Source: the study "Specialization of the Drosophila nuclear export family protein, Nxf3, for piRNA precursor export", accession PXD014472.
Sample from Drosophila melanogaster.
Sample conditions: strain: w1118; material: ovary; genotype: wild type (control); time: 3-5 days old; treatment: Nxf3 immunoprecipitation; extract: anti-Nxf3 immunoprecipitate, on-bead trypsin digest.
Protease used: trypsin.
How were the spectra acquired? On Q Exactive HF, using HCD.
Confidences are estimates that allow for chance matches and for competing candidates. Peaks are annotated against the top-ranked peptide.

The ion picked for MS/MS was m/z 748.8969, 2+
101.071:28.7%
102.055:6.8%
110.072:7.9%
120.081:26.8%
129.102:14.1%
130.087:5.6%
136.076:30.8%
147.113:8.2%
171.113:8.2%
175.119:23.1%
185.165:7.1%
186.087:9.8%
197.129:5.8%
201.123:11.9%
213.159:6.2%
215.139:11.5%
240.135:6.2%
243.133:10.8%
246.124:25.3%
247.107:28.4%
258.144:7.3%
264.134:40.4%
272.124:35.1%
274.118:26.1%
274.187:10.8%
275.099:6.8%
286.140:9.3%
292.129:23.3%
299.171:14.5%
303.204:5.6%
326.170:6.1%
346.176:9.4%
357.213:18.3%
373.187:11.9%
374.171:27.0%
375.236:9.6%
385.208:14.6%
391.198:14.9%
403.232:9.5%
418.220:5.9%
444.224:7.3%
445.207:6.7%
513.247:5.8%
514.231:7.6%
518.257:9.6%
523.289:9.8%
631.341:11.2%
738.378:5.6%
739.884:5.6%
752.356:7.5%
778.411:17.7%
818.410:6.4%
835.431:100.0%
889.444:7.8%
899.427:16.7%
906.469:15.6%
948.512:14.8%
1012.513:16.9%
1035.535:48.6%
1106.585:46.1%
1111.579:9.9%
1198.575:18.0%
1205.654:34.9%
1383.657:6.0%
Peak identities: 175.119 y1 +R, 375.236 y3 +SI, 738.378 y6 +SFE, 835.431 y7 +P, 418.220 y7^2, 948.512 y8 +L, 1106.585 y10 +AS, 1205.654 y11 +V, 292.129 b2 +QY, 391.198 b3 +V, 818.410 y7-NH3, 274.118 b2-H2O, 275.099 b2-NH3, 373.187 b3-H2O, 374.171 b3-NH3, 444.224 b4-H2O, 445.207 b4-NH3, 101.071 a1, 264.134 a2, 739.884 parent-H2O^2, 201.123 int(SL), 240.135 int(VAS-H2O), 258.144 int(VAS), 385.208 int(SLPS), 102.055 imm E, 120.081 imm F, 136.076 imm Y
Plausible peptides:
1) QYVASLPSFESIR, 99%
Modifications: none | Mass error: +8.1 ppm | Backbone bonds with an ion: 7 of 12 | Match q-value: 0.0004 | From protein: Apolipophorins (apolpp, Q9V496) | Protein positions: 2624-2636 | Organism: Drosophila melanogaster | Precursor neutral mass: 1495.779 Da
Looks chimeric with: IGQYEQFLDEVR [z=2] - 171.113 b2, 274.187 y2, 299.171 b3, 403.232 y3, 518.257 y4, 631.341 y5, 778.411 y6, 906.469 y7, 1198.575 y9, 1383.657 y11